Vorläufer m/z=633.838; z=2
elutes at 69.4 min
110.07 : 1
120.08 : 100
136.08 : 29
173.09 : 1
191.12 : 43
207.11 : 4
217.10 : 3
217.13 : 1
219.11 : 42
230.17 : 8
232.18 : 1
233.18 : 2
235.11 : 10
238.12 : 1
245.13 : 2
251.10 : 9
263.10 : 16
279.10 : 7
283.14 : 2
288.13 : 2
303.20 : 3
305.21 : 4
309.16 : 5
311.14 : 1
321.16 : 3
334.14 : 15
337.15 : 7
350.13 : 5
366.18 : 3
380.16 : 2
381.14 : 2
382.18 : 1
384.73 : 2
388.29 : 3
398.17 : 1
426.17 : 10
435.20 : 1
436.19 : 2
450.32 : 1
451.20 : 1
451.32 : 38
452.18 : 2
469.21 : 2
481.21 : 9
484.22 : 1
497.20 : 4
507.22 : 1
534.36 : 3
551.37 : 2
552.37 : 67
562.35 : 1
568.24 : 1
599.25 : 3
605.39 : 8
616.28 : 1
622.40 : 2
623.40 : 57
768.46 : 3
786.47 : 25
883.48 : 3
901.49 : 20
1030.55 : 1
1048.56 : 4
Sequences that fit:
1. FAFDYATK(+304.21) | 99%
PTMs: a TMTpro tag on K8 | Molecular formula: C55[13C]7H88N10[15N]2O16 | Share of listed intensity explained: 88% | Backbone bonds with an ion: 6 of 7 | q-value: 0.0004 | From protein: Isocitrate dehydrogenase [NAD] subunit beta, mitochondrial (Idh3B, Q68FX0) | Residues: 200-207 | Measured neutral mass: 1265.661 Da | Order not fixed by the main ion series: F1-A2
Explained peaks:
ion	m/z
immonium F	120.08
immonium Y	136.08
internal AT	173.09
a2	191.12
internal YA-CO	207.11
b2	219.11
internal YA	235.11
internal DY-CO	251.10
internal FD	263.10
internal DY	279.10
cleaved tag	305.21
internal AFD	334.14
internal DYA	350.13
b3	366.18
y4-H2O++	384.73
internal FDY	426.17
y1	451.32
b4	481.21
internal AFDY	497.20
y2-H2O	534.36
y2	552.37
y3-H2O	605.39
y3	623.40
y4-H2O	768.46
y4	786.47
y5-H2O	883.48
y5	901.49
y6-H2O	1030.55
y6	1048.56

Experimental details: Derived from Rattus norvegicus. Sample details: material: hippocampus; time: young adult (8 weeks old at start); tmt mix: ethanol gavage and water gavage rats; fraction: 3. The protease here was trypsin. Instrument = Q Exactive HF.